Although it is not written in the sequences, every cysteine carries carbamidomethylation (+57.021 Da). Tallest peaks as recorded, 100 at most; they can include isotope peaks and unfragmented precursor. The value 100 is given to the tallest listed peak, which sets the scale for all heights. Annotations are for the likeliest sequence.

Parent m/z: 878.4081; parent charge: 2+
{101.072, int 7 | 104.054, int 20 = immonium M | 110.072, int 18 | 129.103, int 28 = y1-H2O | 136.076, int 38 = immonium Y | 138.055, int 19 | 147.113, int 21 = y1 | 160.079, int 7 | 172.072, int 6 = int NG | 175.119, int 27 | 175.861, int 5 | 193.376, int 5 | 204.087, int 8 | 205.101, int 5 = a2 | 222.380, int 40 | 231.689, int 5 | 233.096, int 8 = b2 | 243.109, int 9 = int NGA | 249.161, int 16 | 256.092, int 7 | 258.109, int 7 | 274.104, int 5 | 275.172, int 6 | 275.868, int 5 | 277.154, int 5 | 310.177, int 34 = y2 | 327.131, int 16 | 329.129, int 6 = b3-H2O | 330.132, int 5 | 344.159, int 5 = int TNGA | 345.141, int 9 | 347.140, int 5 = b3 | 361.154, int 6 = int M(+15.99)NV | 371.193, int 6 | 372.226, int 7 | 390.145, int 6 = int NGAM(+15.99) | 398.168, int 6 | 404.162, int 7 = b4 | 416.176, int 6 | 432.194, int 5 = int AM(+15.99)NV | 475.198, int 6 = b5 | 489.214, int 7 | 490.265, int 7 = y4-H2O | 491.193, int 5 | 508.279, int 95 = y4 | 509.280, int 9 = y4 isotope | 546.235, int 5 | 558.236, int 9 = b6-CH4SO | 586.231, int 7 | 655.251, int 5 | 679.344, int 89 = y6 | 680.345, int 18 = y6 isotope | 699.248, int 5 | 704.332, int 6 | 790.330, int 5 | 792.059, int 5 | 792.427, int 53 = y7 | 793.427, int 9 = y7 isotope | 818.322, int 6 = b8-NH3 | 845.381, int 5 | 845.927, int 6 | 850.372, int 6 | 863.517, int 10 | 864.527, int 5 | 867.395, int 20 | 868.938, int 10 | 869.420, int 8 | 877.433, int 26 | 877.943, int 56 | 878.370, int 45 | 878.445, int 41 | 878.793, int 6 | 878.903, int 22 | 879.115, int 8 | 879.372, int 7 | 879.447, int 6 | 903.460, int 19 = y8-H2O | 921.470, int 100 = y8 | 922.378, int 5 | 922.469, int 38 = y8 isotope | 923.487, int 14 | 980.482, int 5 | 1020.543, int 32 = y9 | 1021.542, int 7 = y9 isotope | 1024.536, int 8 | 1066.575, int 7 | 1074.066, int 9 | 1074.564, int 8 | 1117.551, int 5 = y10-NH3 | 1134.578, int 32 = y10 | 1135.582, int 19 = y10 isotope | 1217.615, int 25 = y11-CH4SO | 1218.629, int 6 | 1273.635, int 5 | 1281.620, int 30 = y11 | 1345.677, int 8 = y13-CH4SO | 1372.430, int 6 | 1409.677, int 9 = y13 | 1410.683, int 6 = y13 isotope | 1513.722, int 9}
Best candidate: MTNGAM(+15.99)NVEIGNPTYK
Probability correct: 0.99
Not ruled out: none close
Mods: oxidation on M6 | Mass error: +2.8 ppm | Backbone bonds with an ion: 12 of 15 | Source protein: Prolow-density lipoprotein receptor-related protein 1 (LRP1, Q07954) | Species: Homo sapiens | Measured neutral mass: 1754.802 Da

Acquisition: The biological material was derived from Homo sapiens. Sample details: material: kidney tissue; method: LC-MS/MS, Q Exactive HF. Enzyme: trypsin. Acquired with HCD fragmentation.